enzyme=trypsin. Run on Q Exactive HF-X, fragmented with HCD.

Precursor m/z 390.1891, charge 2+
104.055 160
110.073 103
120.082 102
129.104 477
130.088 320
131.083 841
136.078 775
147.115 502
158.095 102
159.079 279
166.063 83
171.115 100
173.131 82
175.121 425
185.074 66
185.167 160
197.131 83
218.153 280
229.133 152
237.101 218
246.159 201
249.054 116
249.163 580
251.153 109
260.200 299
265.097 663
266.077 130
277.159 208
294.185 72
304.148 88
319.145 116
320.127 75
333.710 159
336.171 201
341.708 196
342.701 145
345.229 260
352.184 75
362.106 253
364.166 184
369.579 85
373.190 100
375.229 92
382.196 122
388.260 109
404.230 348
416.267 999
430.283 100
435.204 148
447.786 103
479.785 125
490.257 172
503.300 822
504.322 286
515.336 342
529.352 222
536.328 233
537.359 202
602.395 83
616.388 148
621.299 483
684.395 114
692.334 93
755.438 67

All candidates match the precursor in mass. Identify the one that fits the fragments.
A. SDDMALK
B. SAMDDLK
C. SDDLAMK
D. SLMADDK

B

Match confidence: very high, 99%
Peak assignments:
immonium M 104.06
y1-H2O 129.10
y1-NH3 130.09
a2 131.08
y1 147.12
b2 159.08
y2 260.20
internal MDD 362.11
y3 375.23
y4 490.26
y5 621.30
y6 692.33